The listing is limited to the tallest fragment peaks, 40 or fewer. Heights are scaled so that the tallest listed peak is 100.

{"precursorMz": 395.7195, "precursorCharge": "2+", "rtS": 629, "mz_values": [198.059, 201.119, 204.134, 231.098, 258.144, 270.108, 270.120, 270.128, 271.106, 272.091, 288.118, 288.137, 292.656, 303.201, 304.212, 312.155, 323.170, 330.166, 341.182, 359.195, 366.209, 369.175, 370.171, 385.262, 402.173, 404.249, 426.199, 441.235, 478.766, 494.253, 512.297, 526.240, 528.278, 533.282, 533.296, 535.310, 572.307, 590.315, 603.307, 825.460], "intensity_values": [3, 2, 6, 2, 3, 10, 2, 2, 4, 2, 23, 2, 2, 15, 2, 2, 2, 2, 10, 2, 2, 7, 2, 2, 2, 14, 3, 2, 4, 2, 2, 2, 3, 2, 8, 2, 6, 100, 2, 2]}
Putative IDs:
  SIGETVGK, high, 99%
PTMs: none | Mass error: +1.5 ppm | Bond coverage: 5 of 7 | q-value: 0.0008 | Protein: Seed biotin-containing protein SBP65 (LOC101504303, A0A1S2XET4) | Species: Cicer arietinum | Observed mass: 789.424 Da | Order not shown by the fragments: S1-I2, G7-K8
What each peak is: b2 201.119, y2 204.134, internal-ET 231.098, b3 258.144, internal-GET-H2O 270.108, internal-GET 288.118, y3 303.201, internal-ETV-H2O 312.155, internal-ETV 330.166, b4-H2O 369.175, y4 404.249, y5 533.296, y6-H2O 572.307, y6 590.315

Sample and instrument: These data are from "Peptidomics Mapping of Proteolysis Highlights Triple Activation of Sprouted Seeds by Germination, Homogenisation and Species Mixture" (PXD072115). The instrument used was timsTOF Pro.